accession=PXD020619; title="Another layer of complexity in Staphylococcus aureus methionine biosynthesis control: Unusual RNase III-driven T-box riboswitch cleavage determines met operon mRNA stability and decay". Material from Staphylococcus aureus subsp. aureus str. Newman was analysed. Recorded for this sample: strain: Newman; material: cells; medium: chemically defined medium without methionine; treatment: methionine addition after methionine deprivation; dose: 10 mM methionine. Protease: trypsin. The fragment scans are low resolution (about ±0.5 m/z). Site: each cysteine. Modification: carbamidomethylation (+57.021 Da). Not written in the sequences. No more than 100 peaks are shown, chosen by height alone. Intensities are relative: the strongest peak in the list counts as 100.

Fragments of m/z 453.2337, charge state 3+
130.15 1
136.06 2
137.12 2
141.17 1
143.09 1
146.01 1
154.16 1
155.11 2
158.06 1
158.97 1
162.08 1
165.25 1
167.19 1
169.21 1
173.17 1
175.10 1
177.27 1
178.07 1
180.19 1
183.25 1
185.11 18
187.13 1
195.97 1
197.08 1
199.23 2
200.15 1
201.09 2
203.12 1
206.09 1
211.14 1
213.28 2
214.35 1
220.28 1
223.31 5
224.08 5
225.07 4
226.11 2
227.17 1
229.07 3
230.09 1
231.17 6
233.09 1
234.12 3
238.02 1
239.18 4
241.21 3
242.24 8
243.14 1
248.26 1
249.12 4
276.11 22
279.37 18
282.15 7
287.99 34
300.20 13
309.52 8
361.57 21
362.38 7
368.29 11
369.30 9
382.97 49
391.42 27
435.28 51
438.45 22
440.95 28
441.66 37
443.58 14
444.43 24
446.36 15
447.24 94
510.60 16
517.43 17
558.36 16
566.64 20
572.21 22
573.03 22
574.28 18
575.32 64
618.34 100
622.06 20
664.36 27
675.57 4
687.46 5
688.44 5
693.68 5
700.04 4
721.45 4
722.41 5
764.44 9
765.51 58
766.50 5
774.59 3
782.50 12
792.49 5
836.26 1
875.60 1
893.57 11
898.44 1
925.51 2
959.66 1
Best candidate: EGIK[Label:13C(6)15N(2)]EAFQFDR[Label:13C(6)15N(4)] - 95%
Mods: a heavy SILAC label on K4 and a heavy SILAC label on R11
Formula: C48[13C]12H90N10[15N]6O19
Calculated mass: 1356.6793 Da
Error: -0.0 ppm
Bond coverage: 5 of 10
Precursor neutral mass: 1356.679 Da
Labelled peaks:
ion	m/z
y1	185.11
y3	447.24
y3++	224.08
y4	575.32
y5	722.41
y5++	361.57
y9+++	391.42
y4-NH3	558.36
b6-H2O	618.34
y2 or b3	300.20